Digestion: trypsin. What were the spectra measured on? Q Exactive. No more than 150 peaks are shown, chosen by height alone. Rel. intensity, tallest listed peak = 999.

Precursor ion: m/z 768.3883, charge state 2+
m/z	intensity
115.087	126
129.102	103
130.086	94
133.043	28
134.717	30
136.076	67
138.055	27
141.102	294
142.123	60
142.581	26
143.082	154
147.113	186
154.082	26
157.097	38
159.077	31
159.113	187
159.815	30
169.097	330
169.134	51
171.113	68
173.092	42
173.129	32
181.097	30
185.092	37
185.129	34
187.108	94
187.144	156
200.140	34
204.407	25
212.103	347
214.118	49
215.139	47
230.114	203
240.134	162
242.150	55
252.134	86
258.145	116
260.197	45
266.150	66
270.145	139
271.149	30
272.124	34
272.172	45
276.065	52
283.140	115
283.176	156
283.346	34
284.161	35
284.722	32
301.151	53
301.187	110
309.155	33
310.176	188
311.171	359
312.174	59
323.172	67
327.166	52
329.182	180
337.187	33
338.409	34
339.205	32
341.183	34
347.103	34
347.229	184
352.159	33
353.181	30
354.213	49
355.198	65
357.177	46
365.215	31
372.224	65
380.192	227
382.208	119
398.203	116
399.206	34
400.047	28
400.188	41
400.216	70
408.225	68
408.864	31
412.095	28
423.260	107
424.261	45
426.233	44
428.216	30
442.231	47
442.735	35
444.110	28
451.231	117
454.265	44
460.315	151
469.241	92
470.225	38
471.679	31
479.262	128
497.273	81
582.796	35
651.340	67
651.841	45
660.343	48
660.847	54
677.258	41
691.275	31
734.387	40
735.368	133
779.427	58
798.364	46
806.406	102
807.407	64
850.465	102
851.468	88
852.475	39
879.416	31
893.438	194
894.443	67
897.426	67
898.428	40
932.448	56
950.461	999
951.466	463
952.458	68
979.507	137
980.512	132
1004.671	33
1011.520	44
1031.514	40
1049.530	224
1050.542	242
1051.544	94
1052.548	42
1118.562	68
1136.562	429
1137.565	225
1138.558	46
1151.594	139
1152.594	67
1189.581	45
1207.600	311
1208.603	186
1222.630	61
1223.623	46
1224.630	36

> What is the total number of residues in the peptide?
The peptide has 16 residues.

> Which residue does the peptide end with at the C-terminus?
Lysine (K)

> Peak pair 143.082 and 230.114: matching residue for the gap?
gap=87.032; residue=serine (S); residue mass=87.032

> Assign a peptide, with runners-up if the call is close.
AASVASVGSAC[Carbamidomethyl]DLSLK - 99%

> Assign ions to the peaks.
147.113 [y1+], 260.197 [y2+], 347.229 [y3+], 460.315 [y4+], 735.368 [y6+], 806.406 [y7+], 893.438 [y8+], 950.461 [y9+], 1049.530 [y10+], 1136.562 [y11+], 1207.600 [y12+], 143.082 [b2+], 230.114 [b3+], 329.182 [b4+], 400.216 [b5+], 129.102 [y1-H2O+], 130.086 [y1-NH3+], 932.448 [y9-H2O+], 1031.514 [y10-H2O+], 1189.581 [y12-H2O+], 212.103 [b3-H2O+], 311.171 [b4-H2O+], 382.208 [b5-H2O+], 469.241 [b6-H2O+], 115.087 [a2+], 301.187 [a4+], 372.224 [a5+], 157.097 [internal VG], 159.077 [internal AS], 159.113 [internal SV-CO], 169.097 [internal SV-H2O], 171.113 [internal VA], 187.108 [internal SV], 240.134 [internal ASV-H2O], 258.145 [internal ASV], 276.065 [internal C[Carbamidomethyl]D], 347.103 [internal AC[Carbamidomethyl]D], 133.043 [immonium C(cam)], 312.174 [b4-H2O+ 13C], 807.407 [y7+ 13C], 894.443 [y8+ 13C], 951.466 [y9+ 13C], 1050.542 [y10+ 13C], 1051.544 [y10+ 13C2], 1052.548 [y10+ 13C3], 1137.565 [y11+ 13C], 1208.603 [y12+ 13C]

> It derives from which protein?
Filamin B (flnbl, A0A8C4EKW6), residues 2089 to 2104.

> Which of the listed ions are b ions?
b2, b3, b4 and b5.

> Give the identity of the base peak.
The ion y9+ accounts for m/z 950.461: the last 9 residues (GSACDLSLK), charge 1+.